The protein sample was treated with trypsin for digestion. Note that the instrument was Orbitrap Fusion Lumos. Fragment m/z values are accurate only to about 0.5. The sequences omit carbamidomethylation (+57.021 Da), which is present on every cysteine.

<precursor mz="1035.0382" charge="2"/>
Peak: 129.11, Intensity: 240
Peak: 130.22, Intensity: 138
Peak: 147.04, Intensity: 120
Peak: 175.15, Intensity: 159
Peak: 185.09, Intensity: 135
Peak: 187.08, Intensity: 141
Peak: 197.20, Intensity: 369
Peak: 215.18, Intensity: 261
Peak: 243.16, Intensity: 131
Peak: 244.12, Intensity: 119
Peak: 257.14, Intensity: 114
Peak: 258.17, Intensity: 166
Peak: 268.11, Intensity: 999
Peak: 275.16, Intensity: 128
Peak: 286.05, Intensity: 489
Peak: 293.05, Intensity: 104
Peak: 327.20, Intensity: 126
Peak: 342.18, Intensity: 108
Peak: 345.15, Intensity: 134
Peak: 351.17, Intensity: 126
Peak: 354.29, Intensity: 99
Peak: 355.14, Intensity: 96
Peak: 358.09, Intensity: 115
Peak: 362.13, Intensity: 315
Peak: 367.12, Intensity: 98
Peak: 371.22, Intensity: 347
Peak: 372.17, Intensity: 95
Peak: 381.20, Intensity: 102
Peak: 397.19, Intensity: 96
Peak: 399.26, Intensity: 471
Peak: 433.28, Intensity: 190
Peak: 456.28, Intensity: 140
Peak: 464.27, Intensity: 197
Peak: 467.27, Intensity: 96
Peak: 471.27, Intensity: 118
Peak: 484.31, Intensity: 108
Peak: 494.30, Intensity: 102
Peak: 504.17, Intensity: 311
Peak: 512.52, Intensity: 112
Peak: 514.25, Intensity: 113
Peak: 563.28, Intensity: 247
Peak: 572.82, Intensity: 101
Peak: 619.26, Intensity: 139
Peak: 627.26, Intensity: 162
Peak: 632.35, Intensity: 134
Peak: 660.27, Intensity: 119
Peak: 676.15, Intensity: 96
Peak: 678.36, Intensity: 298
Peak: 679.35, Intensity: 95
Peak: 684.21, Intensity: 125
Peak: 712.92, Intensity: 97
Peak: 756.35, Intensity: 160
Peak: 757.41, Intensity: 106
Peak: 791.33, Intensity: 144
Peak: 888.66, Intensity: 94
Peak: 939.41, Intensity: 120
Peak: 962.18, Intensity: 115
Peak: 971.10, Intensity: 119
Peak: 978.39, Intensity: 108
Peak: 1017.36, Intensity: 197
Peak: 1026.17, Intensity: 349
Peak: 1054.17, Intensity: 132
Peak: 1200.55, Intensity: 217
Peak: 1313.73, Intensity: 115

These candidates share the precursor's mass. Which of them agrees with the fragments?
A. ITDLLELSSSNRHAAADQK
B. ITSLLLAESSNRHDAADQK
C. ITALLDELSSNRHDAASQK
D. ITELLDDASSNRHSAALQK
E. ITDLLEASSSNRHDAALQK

Which one? C, ITALLDELSSNRHDAASQK.

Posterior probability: 99%
Peaks accounted for: y1-H2O+ 129.11 | y1+ 147.04 | a2+ 187.08 | b2-H2O+ 197.20 | b2+ 215.18 | y2-H2O+ 257.14 | a3+ 258.17 | b3-H2O+ 268.11 | y2+ 275.16 | b3+ 286.05 | y3-NH3+ 345.15 | y3+ 362.13 | a4+ 371.22 | b4-H2O+ 381.20 | b4+ 399.26 | y4+ 433.28 | a5+ 484.31 | b5-H2O+ 494.30 | y5+ 504.17 | b5+ 512.52 | y6+ 619.26 | b6+ 627.26 | y7+ or b7+ 756.35 | prec-H2O++ 1026.17 | y11+ 1200.55 | b12+ or y12+ 1313.73